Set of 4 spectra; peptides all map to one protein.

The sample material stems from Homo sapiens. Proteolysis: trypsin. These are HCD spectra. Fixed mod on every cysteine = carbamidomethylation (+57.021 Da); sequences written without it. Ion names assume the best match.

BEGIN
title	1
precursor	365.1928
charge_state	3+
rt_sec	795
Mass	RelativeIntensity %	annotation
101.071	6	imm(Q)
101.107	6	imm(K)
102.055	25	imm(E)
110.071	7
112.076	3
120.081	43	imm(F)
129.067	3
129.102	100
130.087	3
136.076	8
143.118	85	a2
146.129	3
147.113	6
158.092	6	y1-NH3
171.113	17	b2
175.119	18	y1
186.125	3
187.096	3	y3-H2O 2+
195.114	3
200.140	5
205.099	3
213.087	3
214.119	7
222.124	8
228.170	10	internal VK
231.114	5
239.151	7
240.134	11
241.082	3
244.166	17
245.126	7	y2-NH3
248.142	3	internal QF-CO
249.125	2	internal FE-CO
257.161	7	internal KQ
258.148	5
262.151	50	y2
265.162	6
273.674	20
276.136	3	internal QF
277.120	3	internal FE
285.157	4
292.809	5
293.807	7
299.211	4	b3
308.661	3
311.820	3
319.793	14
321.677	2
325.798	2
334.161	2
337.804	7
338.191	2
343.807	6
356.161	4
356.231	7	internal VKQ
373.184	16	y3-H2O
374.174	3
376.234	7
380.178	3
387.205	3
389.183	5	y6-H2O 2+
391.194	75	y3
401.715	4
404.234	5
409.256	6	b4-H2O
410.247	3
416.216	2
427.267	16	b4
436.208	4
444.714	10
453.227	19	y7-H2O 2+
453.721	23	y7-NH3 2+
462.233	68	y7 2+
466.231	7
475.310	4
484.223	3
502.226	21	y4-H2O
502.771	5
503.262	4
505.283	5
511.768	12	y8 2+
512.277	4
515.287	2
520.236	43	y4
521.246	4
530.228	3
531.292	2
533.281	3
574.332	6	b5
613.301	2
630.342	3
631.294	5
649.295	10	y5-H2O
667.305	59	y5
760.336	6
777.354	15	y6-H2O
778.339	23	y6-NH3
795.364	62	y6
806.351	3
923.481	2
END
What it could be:
  AVKQFEESR [very strong]

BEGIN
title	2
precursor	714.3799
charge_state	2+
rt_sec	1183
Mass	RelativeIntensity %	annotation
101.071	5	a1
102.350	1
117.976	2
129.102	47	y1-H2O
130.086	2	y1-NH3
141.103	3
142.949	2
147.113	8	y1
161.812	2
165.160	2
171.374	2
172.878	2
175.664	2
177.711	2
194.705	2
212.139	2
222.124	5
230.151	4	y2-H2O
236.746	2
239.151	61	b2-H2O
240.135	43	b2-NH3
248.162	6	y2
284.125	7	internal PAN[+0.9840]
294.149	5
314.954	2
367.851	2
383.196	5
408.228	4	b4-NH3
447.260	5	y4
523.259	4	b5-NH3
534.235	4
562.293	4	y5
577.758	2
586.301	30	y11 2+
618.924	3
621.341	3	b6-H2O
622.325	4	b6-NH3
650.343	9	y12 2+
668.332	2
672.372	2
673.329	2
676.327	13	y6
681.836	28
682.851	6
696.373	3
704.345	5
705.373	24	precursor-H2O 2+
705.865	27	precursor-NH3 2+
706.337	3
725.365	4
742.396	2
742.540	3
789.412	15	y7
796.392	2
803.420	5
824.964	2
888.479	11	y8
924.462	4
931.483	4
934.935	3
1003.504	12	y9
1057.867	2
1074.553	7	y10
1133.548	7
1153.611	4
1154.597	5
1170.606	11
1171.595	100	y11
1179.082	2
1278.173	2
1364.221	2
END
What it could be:
  QKPAN[+0.9840]VLNDAQTK [very strong]

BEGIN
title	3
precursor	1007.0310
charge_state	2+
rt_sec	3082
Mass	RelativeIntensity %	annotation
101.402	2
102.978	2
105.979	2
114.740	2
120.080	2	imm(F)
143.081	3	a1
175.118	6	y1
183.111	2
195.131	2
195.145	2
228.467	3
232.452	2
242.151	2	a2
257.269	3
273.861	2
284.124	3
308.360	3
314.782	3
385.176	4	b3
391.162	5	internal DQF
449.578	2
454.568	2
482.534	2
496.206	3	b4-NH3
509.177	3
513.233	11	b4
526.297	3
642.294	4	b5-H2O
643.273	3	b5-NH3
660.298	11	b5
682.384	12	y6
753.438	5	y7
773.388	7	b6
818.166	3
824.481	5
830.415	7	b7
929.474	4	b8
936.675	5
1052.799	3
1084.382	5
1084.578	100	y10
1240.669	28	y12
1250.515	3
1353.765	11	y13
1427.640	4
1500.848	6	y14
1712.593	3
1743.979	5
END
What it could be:
  [+42.0106]-QVDQFLGVPYAAPPLAER [very strong]

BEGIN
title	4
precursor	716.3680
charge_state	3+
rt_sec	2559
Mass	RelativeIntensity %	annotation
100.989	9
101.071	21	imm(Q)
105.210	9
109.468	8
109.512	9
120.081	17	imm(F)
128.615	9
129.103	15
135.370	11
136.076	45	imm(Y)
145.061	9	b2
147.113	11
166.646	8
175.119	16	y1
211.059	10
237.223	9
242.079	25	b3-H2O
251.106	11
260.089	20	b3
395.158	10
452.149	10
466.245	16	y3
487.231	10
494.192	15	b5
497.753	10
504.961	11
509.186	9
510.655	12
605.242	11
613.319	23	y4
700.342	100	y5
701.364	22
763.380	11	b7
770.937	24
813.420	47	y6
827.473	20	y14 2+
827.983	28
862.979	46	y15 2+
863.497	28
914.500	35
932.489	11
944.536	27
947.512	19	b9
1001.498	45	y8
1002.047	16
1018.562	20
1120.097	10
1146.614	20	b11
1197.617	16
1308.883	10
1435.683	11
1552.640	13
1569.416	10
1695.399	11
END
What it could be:
  GSDYAIRLAAQSTLSFYQR [very strong]

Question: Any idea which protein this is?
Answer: Thyroglobulin (TG, P01266).